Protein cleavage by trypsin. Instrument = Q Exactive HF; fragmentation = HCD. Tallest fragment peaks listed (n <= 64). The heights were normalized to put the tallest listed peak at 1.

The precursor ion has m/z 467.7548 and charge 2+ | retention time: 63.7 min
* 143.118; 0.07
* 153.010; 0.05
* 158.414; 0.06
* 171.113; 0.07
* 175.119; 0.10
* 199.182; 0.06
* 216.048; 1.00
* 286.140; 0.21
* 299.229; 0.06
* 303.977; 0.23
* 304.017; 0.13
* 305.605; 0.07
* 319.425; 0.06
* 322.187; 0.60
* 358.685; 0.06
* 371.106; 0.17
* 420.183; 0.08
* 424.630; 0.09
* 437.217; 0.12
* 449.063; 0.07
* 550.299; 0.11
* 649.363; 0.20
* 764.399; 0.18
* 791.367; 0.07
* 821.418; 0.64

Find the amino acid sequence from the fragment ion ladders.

The precursor is at m/z 467.7548, its charge is 2+, and its neutral mass is 933.495 Da.

y series from the C-terminal end, starting value H2O + H+ (19.018):
y1 175.119: +156.101 = R
y2 322.187: +147.068 = F
y3 437.217: +115.030 = D
y4 550.299: +113.082 = L/I
y5 649.363: +99.064 = V
y6 764.399: +115.036 = D
y7 821.418: +57.019 = G
MH+ minus the last y ion: 113.08 = L/I

Starting from a proton (1.007), the b series reads from the N-terminus:
b2 171.113: +170.106 = a gap (could be A + V, or G + L/I, in either order)
b3 286.140: +115.027 = D

This spectrum was matched to IGDVIDFR, which has a computed mass of 933.492 Da. The ladders do not distinguish L from I.

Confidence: high
Identified fragments:
| m/z | ion |
|---|---|
| 821.42 | y7 |
| 322.19 | y2 |
| 286.14 | b3 |
| 649.36 | y5 |
| 764.40 | y6 |
| 437.22 | y3 |
| 550.30 | y4 |
| 175.12 | y1 |
| 420.18 | y3-NH3 |
| 171.11 | b2 |
| 143.12 | a2 |